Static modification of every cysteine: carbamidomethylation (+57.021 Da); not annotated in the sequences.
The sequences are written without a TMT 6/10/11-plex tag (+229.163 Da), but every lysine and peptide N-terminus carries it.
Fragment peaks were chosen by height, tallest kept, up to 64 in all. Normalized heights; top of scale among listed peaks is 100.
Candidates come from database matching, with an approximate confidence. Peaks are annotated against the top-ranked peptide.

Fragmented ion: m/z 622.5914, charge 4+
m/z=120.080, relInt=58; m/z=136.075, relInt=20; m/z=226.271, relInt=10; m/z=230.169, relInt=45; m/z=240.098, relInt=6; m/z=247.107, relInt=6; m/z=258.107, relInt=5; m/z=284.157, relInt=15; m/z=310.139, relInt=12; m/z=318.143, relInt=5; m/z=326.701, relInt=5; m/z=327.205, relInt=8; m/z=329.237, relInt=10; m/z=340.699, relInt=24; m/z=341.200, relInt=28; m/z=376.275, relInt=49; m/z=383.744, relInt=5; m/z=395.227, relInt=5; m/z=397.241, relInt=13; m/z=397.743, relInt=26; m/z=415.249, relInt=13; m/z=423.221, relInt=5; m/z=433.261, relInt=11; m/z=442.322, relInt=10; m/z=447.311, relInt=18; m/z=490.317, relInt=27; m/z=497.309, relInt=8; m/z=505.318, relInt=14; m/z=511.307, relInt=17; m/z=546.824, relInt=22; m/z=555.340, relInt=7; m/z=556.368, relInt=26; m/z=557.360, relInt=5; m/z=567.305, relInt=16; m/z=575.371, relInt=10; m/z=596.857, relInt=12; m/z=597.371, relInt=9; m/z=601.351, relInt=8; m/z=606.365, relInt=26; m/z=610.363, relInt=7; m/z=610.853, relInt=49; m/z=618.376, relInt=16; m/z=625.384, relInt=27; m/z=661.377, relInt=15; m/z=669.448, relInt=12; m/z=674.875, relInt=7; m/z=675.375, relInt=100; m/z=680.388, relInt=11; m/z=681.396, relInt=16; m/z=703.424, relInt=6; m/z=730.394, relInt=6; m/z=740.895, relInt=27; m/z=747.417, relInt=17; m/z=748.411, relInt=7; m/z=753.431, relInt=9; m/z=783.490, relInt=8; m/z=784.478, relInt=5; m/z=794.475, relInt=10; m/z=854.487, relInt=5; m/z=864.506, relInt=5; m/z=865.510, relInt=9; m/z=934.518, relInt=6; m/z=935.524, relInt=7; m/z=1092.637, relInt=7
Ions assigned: 376.275 (y1+), 490.317 (y2+), 618.376 (y3+), 747.417 (y4+), 511.307 (b5++), 1092.637 (b6+), 546.824 (b6++), 610.853 (b7++), 675.375 (b8++), 740.895 (b9++), 601.351 (y3-NH3+), 730.394 (y4-NH3+), 120.080 (imm(F)), 230.169 (intact tag)
Best hit: KAESFAQEMFIEQNK 99%
Theoretical neutral mass: 2486.3448 Da
Precursor mass error: -3.3 ppm
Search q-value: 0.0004
Measured neutral mass: 2486.336 Da
Stretches of unproven order: K1-F5, F10-I11

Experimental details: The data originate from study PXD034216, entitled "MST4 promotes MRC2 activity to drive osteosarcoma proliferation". Derived from Homo sapiens. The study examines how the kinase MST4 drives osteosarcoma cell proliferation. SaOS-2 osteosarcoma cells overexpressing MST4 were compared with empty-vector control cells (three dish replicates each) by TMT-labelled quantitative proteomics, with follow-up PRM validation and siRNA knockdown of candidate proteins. The sample: strain: SaOS-2; material: osteosarcoma cells; tmt mix: MST4 overexpression and empty vector control, three replicates each. The protein sample was treated with trypsin for digestion. Mass spectrometer Orbitrap Fusion, fragmentation HCD.